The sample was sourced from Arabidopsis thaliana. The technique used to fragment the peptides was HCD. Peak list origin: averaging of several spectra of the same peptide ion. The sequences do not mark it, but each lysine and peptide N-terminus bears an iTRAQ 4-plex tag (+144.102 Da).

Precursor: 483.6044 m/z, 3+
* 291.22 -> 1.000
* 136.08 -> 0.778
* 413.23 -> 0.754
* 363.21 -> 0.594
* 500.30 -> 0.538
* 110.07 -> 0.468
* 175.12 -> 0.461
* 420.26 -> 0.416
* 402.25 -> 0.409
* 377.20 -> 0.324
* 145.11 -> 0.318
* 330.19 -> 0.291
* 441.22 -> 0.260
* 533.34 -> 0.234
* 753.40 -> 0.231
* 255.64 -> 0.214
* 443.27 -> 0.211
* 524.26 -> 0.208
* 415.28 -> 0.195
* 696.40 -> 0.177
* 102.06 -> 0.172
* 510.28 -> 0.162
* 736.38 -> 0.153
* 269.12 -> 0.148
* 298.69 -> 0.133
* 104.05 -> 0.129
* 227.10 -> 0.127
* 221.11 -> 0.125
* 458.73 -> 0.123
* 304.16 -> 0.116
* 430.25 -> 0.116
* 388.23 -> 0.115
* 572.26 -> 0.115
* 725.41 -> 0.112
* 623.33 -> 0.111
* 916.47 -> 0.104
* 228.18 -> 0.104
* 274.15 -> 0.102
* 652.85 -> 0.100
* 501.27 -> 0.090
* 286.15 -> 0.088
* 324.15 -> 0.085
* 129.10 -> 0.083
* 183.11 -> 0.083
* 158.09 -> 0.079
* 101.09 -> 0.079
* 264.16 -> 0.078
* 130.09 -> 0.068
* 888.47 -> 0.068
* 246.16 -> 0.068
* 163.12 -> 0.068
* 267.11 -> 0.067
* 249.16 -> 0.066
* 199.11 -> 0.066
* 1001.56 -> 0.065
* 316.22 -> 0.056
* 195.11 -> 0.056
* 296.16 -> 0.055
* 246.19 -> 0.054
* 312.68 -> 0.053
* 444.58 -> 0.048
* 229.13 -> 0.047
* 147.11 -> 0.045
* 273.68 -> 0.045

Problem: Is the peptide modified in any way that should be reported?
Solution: No, none.

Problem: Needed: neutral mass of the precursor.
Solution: Mass (neutral) 1447.791 Da, computed as (m/z − 1.00728) × 3.

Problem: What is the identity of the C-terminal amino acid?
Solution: Lysine [K].

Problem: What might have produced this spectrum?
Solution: ERPPEYLEK 99%

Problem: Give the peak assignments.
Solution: immonium E at 102.06, immonium Y at 136.08, whole tag at 145.11, int. PP at 195.11, int. PE-CO at 199.11, int. PE at 227.10, a1 at 246.16, b3-NH3^2+ at 255.64, b3^2+ at 264.16, b1 at 274.15, y1 at 291.22, b4^2+ at 312.68, int. PPE at 324.15, b5^2+ at 377.20, y2-H2O at 402.25, y5^2+ at 413.23, y2 at 420.26, b2 at 430.25, b6^2+ at 458.73, y7-H2O^2+ at 501.27, y7^2+ at 510.28, y3 at 533.34, y4 at 696.40, a5 at 725.41, b5-NH3 at 736.38, b5 at 753.40, a6 at 888.47, b6 at 916.47

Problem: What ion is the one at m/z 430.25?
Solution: That peak, m/z 430.25, is b2: the first 2 residues (ER), charge 1+.